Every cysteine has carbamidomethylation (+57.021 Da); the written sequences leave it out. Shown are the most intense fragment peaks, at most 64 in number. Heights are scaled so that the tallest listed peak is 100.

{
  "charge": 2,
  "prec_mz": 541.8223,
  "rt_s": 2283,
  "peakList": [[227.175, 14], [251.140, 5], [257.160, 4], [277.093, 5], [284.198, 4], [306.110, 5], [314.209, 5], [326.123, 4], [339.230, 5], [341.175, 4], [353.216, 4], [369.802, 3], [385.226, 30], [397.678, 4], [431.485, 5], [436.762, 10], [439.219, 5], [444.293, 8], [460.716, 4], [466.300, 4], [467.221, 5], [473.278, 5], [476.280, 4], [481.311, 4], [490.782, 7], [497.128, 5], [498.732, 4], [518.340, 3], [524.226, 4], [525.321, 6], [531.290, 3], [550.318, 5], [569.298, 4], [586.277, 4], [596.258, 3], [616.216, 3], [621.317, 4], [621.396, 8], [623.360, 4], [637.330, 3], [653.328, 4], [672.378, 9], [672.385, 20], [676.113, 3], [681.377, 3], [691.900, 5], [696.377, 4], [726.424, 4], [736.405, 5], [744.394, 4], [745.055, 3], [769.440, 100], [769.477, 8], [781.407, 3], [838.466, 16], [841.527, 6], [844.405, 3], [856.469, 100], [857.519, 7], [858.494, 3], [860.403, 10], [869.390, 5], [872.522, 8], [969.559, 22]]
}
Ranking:
* ILSPMPGLVR - 0.99
Molecular formula: C49H87N13O12S; Calculated monoisotopic mass: 1081.6318 Da; Precursor error: -1.6 ppm; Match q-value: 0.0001; Taxon: Brucella abortus; Order taken from the database: M5-P6, L8-R10
Identified fragments:
mz,ion
769.440,y7
856.469,y8
385.226,y7 2+
969.559,y9
672.385,y6
838.466,y8-H2O
227.175,b2
444.293,y4
314.209,b3
696.377,b7
257.160,y2-NH3
476.280,y9-H2O 2+

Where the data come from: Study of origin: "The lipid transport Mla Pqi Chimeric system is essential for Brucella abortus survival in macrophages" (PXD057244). Source species: Brucella abortus. Sample details: material: cell lysate; extract: Strep-tag affinity pull-down of MpcA (MagStrep XT beads). The peptides come from proteins digested with trypsin. Instrument used: timsTOF Pro.